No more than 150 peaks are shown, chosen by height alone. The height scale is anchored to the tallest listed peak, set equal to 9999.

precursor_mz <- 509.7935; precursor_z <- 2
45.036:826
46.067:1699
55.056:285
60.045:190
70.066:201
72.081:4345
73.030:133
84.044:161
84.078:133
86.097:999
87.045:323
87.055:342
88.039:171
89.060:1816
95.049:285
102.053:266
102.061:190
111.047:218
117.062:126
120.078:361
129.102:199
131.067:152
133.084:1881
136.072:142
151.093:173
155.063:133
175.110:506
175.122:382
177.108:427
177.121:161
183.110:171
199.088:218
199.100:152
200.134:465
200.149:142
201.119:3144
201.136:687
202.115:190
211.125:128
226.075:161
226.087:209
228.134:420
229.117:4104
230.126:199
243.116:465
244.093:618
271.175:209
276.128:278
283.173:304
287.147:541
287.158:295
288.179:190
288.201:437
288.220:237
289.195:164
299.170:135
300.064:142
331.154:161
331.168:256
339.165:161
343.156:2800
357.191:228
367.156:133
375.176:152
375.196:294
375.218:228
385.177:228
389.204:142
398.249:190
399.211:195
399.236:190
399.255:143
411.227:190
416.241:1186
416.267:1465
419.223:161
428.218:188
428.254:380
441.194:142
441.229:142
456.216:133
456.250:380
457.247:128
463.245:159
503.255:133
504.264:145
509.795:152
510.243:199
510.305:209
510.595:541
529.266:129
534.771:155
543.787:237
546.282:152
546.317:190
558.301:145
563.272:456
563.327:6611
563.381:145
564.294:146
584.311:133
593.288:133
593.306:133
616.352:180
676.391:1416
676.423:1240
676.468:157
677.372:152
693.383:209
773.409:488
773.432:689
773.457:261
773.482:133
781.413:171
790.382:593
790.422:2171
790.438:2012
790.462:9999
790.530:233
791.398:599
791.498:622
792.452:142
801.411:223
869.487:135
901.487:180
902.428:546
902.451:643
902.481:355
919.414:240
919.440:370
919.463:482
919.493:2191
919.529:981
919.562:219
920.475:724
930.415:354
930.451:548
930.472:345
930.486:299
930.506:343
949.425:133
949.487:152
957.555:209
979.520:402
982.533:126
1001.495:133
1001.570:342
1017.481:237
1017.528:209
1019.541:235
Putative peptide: VENLFQIR (confidence 99%)
Mods: none; Calculated mass: 1017.5607 Da; Precursor mass error: +11.5 ppm; Explained intensity: 51%; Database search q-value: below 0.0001; Protein: Diol/glycerol dehydratase reactivating factor, large subunit (Lreu_1744, A5VMA9); Protein positions: 472-479; Order not fixed by the main ion series: none
Assigned peaks: 175.122 = y1, 288.201 = y2, 416.267 = y3, 563.327 = y4, 676.423 = y5, 790.462 = y6, 919.493 = y7, 229.117 = b2, 343.156 = b3, 456.250 = b4, 271.175 = y2-NH3, 398.249 = y3-H2O, 399.236 = y3-NH3, 546.317 = y4-NH3, 773.432 = y6-NH3, 901.487 = y7-H2O, 902.481 = y7-NH3, 201.119 = a2, 428.254 = a4, 509.795 = precursor^2, 226.087 = internal-EN-H2O, 228.134 = internal-NL, 244.093 = internal-EN, 503.255 = internal-NLFQ, 72.081 = imm. V, 84.044 = imm. E-H2O, 86.097 = imm. L/I, 87.055 = imm. N, 102.053 = imm. E, 120.078 = imm. F, 457.247 = b4 M+1

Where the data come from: Cells removed by repeated centrifugation and 0.45 µm filtration; vesicles pelleted by ultracentrifugation. Pellets lysed by pressure in n-propanol/ammonium bicarbonate; pressure-cycling trypsin digestion; C18 nano-LC 180 min gradient, TripleTOF 5600 data-dependent MS/MS. Sample conditions: organism: Lactobacillus reuteri; strain: ATCC 23272; material: cell pellet; time: 60 h growth; medium: MRS broth, anaerobic. Protease used: trypsin. The data come from TripleTOF 5600.